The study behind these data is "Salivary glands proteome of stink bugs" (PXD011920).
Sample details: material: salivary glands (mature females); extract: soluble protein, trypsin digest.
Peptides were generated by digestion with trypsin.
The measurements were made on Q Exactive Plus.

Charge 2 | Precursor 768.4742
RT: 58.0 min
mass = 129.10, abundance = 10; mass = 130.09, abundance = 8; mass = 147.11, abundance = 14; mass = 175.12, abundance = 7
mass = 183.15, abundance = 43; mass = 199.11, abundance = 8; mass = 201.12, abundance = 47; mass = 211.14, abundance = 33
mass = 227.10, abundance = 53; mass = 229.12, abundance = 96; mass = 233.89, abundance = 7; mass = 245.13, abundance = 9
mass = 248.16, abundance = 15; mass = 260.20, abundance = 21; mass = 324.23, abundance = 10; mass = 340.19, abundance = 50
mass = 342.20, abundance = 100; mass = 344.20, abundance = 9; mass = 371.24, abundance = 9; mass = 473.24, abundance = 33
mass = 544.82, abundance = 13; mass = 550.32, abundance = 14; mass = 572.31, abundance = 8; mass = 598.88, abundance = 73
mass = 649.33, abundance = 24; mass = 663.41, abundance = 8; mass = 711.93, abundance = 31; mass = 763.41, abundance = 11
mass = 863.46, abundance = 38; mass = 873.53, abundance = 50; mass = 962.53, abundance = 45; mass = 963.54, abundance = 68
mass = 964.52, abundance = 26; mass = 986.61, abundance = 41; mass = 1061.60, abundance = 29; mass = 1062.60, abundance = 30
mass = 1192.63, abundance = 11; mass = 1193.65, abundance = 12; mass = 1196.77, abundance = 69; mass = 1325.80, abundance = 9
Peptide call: IPEPILGTITAAVLK (confidence 0.99)
Calculated mass: 1534.9334 Da; Error: +0.3 ppm; Intensity explained: 41%; Backbone bonds with an ion: 7 of 14; Precursor neutral mass: 1534.934 Da
Assigned peaks:
* 129.10 = y1-H2O
* 130.09 = y1-NH3
* 147.11 = y1
* 183.15 = a2
* 211.14 = b2
* 260.20 = y2
* 324.23 = internal PIL
* 340.19 = b3
* 550.32 = b5
* 598.88 = y12^2
* 663.41 = b6
* 711.93 = y14^2
* 873.53 = y9
* 986.61 = y10
* 1196.77 = y12
* 1325.80 = y13
Probable co-eluting peptide: DLLMVVTLC(+57.02)QLTK, 2+, precursor 767.42. Ions: b2 229.12, y2 248.16, b3 342.20, b4 473.24, b5 572.31, y5 649.33, y7 863.46, y8 962.53, y9 1061.60, y10 1192.63